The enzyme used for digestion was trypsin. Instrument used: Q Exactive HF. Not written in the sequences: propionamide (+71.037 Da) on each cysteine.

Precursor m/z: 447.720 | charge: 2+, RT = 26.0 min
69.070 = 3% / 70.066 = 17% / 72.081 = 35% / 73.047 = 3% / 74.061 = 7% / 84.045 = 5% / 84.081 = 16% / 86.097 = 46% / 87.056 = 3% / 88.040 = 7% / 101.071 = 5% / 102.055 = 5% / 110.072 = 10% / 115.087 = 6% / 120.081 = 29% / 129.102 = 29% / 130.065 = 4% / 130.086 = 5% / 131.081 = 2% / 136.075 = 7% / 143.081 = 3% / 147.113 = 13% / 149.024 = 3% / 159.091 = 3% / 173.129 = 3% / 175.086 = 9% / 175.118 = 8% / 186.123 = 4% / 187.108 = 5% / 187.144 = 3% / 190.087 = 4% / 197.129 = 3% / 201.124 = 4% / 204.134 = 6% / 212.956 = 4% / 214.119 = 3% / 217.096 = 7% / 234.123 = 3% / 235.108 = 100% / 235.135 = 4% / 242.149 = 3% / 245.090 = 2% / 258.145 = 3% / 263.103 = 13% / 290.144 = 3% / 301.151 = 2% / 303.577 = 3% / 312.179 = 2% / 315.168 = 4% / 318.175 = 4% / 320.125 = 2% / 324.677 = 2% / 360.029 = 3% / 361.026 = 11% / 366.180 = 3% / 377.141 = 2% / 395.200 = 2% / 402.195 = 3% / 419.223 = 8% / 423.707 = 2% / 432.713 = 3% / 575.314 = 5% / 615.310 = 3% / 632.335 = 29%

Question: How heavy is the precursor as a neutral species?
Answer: Multiplying (m/z − 1.00728) by 2 gives a neutral mass of 893.425 Da.

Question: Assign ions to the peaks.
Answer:
y(1) +K 147.113
y(2) +G 204.134
y(3) +N 318.175
y(4) +T 419.223
y(6) +GV 575.314
y(7) +G 632.335
b(2) +DF 263.103
b(3) +G 320.125
b(4) +G 377.141
y(1)-H2O 129.102
y(1)-NH3 130.086
y(2)-H2O 186.123
y(2)-NH3 187.108
y(3)-NH3 301.151
y(4)-NH3 402.195
y(7)-NH3 615.310
b(2)-H2O 245.090
a(1) 88.040
a(2) 235.108
internal VT-CO 173.129
internal VT 201.124
internal GGV 214.119
internal GVT 258.145
internal VTN 315.168
immonium V 72.081
immonium T 74.061
immonium K-NH3 84.081
immonium N 87.056
immonium F 120.081

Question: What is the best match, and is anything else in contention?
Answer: DFGGVTNGK 0.99

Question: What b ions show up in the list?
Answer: b2, b3 and b4.

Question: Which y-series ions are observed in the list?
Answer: y1, y2, y3, y4, y6 and y7.

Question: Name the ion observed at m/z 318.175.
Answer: Identity of m/z 318.175: y(3) - the last 3 residues (NGK), charge 1+.

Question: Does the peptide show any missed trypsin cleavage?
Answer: No, none.